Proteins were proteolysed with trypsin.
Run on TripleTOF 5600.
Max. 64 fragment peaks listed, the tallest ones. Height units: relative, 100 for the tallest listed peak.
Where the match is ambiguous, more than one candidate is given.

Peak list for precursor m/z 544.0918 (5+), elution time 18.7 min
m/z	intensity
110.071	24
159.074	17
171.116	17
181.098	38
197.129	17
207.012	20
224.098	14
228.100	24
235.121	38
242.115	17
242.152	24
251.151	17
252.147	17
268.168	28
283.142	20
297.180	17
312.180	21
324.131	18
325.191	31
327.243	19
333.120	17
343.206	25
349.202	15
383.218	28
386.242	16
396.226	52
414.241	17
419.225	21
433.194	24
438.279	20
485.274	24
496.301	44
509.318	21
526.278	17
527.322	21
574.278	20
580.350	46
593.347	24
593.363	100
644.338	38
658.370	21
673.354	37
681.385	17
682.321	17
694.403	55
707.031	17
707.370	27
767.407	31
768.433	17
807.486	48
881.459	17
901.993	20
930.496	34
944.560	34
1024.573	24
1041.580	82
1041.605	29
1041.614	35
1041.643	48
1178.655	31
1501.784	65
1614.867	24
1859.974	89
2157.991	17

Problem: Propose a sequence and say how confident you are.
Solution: {"IGALTAATSAGSTLGEHHPHLTPLAHR": "near certain, 99%"}

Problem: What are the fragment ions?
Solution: 312.180 -> y_2 +HR, 383.218 -> y_3 +A, 496.301 -> y_4 +L, 593.347 -> y_5 +P, 297.180 -> y_5++, 694.403 -> y_6 +T, 807.486 -> y_7 +L, 944.560 -> y_8 +H, 1041.605 -> y_9 +P, 1178.655 -> y_10 +H, 658.370 -> y_11++ +H, 1501.784 -> y_13 +GE, 1614.867 -> y_14 +L, 901.993 -> y_16++ +ST, 1859.974 -> y_17 +G, 930.496 -> y_17++, 644.338 -> y_18+++ +A, 673.354 -> y_19+++ +S, 707.031 -> y_20+++ +T, 171.116 -> b_2 +IG, 242.152 -> b_3 +A, 527.322 -> b_6 +LTA, 1024.573 -> y_9-NH3, 438.279 -> b_5-H2O, 509.318 -> b_6-H2O, 580.350 -> b_7-H2O, 681.385 -> b_8-H2O, 768.433 -> b_9-H2O, 235.121 -> internal-HP, 251.151 -> internal-HL, 324.131 -> internal-GEH, 110.071 -> imm H, 707.370 -> y_20+++ iso1

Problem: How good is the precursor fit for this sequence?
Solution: A theoretical m/z of 544.0914 puts the error at +0.8 ppm.

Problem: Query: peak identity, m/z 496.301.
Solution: m/z 496.301 corresponds to y_4, i.e. the last 4 residues (LAHR), charge 1+.